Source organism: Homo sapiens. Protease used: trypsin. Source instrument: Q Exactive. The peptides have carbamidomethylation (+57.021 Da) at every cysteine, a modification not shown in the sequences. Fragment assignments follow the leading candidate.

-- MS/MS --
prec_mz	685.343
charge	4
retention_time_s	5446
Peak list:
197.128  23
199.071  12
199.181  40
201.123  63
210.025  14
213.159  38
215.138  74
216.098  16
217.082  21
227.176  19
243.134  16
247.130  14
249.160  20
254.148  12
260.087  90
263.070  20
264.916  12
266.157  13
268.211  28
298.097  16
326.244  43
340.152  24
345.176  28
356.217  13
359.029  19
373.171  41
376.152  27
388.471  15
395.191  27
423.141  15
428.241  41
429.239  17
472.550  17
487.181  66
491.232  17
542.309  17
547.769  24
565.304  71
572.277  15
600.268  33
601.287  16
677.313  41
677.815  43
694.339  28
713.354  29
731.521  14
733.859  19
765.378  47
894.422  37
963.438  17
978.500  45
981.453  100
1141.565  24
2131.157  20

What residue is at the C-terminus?
Lysine, K.

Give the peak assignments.
- y8, 981.453
- internal SGD, 260.087
- a2, 215.138
- y4, 565.304
- b4-18, 487.181
- internal LS, 201.123
- y6, 765.378
- b8-18, 978.500
- y12(2+) M+1, 677.815
- internal LSGD, 373.171
- y12(2+), 677.313
- y3, 428.241
- internal LL-28, 199.181
- y7, 894.422
- b5-18, 600.268
- b6-18, 713.354
- y5, 694.339
- y2, 268.211
- internal IDM(ox), 376.152
- b9-18, 1141.565
- b3-18, 340.152
- y9(2+), 547.769
- internal SE, 217.082
- internal DM(ox), 263.070
- y13(2+), 733.859
- internal LL, 227.176
- y8-18, 963.438
- internal LK(+8)EY, 542.309
- y8(2+), 491.232
- internal HC, 298.097
- b2, 243.134
- internal K(+8)E, 266.157
- internal SE-18, 199.071

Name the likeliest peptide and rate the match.
EIDM(ox)LLK(+8)EYLLSGDISEAEHCLK(+8), 0.99

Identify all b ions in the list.
b2.

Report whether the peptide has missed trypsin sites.
The peptide contains none.

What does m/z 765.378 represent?
It is y6 at m/z 765.378: the last 6 residues (AEHCLK), charge 1+.